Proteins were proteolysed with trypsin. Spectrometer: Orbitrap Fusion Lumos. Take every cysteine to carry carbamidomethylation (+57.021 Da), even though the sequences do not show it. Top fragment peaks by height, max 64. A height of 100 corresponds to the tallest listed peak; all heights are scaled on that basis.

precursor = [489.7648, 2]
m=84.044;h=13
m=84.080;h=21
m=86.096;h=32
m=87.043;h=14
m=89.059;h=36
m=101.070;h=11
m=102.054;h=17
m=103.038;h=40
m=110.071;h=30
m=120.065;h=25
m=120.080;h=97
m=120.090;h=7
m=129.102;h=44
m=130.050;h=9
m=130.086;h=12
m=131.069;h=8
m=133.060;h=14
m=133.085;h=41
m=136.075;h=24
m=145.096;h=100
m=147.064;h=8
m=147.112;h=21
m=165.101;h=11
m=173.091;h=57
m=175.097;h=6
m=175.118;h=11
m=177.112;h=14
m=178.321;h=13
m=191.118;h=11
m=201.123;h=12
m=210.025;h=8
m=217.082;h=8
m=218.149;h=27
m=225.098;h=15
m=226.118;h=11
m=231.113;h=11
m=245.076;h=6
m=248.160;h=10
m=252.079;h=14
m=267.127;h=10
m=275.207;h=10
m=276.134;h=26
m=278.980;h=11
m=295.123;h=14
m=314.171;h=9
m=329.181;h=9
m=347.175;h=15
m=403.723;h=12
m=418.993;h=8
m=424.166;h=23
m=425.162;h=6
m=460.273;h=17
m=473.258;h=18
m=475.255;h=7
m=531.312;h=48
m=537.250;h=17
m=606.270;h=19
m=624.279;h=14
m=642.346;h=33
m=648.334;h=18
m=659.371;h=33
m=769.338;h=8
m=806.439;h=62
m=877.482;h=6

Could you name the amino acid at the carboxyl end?
Lysine, symbol K.

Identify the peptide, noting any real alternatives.
TAFQALEAK
Probability correct: 0.99
Lower-ranked matches: n/a

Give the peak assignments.
mz,ion
147.112,y1
218.149,y2
460.273,y4
531.312,y5
659.371,y6
806.439,y7
403.723,y7++
877.482,y8
173.091,b2
129.102,y1-H2O
130.086,y1-NH3
201.123,y2-NH3
329.181,y3-H2O
642.346,y6-NH3
145.096,a2
276.134,int FQ
314.171,int ALE
84.044,E-H2O immonium
84.080,K-NH3 immonium
86.096,L/I immonium
101.070,Q immonium
102.054,E immonium
120.080,F immonium

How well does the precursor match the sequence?
Error in ppm: -3.2 (calculated m/z 489.7664).

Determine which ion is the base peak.
At m/z 145.096 the ion is a2, which denotes the first 2 residues (TA), charge 1+, minus CO.